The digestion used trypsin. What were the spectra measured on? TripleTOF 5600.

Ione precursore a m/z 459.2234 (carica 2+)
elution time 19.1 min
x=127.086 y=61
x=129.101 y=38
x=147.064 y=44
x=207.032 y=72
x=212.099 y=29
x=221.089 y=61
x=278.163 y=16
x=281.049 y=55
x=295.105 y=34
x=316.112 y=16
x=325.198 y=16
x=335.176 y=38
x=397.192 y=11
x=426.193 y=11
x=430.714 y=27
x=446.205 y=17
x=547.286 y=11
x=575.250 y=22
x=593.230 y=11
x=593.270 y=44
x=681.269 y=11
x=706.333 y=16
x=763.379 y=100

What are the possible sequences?
GPGLEEGMK [99%]

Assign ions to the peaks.
335.176 [y3 +GMK] | 593.270 [y5 +EE] | 706.333 [y6 +L] | 763.379 [y7 +G] | 430.714 [y8²⁺ +P] | 212.099 [b3 +GPG] | 129.101 [y1-H2O] | 446.205 [y4-H2O] | 575.250 [y5-H2O] | 127.086 [a2] | 316.112 [int EEG]

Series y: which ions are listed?
y3, y5, y6, y7 and y8.